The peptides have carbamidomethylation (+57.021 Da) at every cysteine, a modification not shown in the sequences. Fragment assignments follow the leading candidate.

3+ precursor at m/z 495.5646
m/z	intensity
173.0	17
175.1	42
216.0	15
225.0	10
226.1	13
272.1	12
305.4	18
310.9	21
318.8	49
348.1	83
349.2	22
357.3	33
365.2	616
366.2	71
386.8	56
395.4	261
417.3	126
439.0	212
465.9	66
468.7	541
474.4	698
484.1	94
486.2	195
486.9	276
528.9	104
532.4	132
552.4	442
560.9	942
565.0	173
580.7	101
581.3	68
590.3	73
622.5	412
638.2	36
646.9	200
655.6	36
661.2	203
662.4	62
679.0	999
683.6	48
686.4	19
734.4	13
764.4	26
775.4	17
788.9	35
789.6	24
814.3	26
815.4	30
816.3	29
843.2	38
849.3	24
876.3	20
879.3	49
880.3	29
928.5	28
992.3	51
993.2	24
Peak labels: 175.1: y(1) | 365.2: y(2) | 318.8: y(4)^2 | 565.0: y(8)^2 | 622.5: y(9)^2 | 679.0: y(10)^2 | 357.3: b(3) | 486.2: b(4) | 734.4: b(6) | 849.3: b(7) | 560.9: b(9)^2 | 348.1: y(2)-NH3 | 646.9: b(10)-H2O^2 | 366.2: y(2) 13C
Suggested sequence: KLDEM(+15.99)TDRDW(+3.99)R [90%]
Theoretical neutral mass: 1483.6725 Da; Intensity explained: 48%; Cleavages seen: 8 of 10; Taxon: Homo sapiens; Neutral mass: 1483.672 Da

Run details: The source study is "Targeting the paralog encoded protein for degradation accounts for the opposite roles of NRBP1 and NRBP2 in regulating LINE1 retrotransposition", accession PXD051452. The specimen is from Homo sapiens. Conditions of this sample: strain: MCF-7; material: cells; extract: immunoprecipitate, in-gel trypsin digest. The peptides result from digestion with trypsin. Fragment m/z values are accurate only to about 0.5.